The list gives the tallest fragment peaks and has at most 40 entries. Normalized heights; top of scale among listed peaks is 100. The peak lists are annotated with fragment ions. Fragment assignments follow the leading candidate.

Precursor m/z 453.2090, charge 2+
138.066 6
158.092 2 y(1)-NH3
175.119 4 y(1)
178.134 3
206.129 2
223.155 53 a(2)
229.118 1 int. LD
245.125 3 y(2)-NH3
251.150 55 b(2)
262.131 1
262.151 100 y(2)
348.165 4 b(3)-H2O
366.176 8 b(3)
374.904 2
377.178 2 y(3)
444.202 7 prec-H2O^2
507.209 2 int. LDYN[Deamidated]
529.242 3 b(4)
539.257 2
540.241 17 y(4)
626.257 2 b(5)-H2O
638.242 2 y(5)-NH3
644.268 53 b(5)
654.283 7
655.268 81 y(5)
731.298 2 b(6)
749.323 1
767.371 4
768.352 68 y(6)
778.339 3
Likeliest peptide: HLDYN[Deamidated]SR
Conf.: 0.99
PTMs: deamidation on N5
Formula: C38H56N12O14
Mass error: -0.5 ppm
Explained intensity: 94%
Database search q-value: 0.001
From protein: Pre-mRNA-splicing factor cwf28 (cwf28, O43031)
Taxon: Schizosaccharomyces pombe
Neutral mass: 904.403 Da
Residues whose order the peaks leave open: none

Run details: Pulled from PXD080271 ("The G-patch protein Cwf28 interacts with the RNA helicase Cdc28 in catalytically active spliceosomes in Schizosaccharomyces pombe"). The sample under study is from Schizosaccharomyces pombe. Recorded for this sample: strain: h- cwf28-TAP::KanMX4; genotype: Cwf28 C-terminally TAP-tagged; material: tandem affinity purification eluate from cells; treatment: bait: Cwf28-TAP; medium: YE + 5S, 32 °C; extract: tandem affinity purification, tryptic digest. Enzyme: trypsin. Fragment spectra were generated by HCD and measured on LTQ Orbitrap Elite.